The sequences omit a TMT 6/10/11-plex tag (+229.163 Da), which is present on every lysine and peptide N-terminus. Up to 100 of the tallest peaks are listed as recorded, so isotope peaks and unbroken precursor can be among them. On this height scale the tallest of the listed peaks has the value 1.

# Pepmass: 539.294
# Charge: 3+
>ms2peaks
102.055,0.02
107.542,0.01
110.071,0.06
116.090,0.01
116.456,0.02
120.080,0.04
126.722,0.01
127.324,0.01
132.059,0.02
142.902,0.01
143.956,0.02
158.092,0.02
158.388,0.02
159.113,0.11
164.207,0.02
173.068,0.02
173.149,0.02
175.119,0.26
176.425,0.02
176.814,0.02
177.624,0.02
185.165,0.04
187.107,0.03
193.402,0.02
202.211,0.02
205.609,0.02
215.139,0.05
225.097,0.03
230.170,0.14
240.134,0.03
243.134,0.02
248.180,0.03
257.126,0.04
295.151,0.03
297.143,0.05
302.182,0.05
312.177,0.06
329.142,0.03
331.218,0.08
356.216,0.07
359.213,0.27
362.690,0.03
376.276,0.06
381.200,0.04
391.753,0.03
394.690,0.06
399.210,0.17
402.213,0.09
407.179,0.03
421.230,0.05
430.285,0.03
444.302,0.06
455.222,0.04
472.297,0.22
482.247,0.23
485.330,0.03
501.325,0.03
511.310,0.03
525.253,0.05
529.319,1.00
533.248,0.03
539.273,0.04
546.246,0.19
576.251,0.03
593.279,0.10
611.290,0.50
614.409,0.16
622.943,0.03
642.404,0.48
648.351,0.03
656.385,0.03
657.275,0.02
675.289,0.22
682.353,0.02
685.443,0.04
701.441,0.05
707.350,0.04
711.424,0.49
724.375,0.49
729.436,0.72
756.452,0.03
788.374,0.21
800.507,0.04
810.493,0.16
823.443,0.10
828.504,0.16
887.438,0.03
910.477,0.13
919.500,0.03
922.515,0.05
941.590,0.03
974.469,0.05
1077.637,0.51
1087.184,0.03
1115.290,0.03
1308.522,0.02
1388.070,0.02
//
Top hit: EIGISVLEM(ox)SHR
Conf.: near certain, 99%
Modifications: oxidation on M9
Chemical formula: C66[13C]4H119N18[15N]O22S
Calculated monoisotopic mass: 1614.8602 Da
Share of listed intensity explained: 77%
Bond coverage: 11 of 11
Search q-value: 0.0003
Species: Canis lupus
Observed mass: 1614.860 Da
Residues the ladder does not order: none
Labelled peaks: y1 (175.119); y2 (312.177); y3 (399.210); y4 (546.246); y5 (675.289); y6 (788.374); y6++ (394.690); y7 (887.438); y8 (974.469); b1 (359.213); b2 (472.297); b3 (529.319); b4 (642.404); b5 (729.436); b6 (828.504); b7 (941.590); y1-NH3 (158.092); y2-NH3 (295.151); y3-H2O (381.200); y4-CH4SO (482.247); y5-CH4SO (611.290); y5-H2O (657.275); y5-H2O++ (329.142); y6-CH4SO (724.375); y6-CH4SO++ (362.690); y7-CH4SO (823.443); y8-CH4SO (910.477); b3-H2O (511.310); b5-H2O (711.424); b6-H2O (810.493); a1 (331.218); a2 (444.302); a3 (501.325); a4 (614.409); a5 (701.441); a6 (800.507); internal SV-CO (159.113); internal SV (187.107); internal LE-CO (215.139); internal SH (225.097); internal LE (243.134); imm. E (102.055); imm. H (110.071); cleaved tag (230.170)

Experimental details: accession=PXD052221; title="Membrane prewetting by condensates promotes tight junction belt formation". The origin of the sample is Canis lupus familiaris. Time-resolved APEX2 proximity proteomics of ZO-1 in MDCK-II cells after a calcium switch, to follow how tight junction composition changes during belt assembly. Samples are compared with the calcium-depleted state (time zero) using TMT10plex labelling. Sample conditions: strain: MDCK-II. The proteins had been digested by trypsin. Instrument used: Orbitrap Fusion Lumos.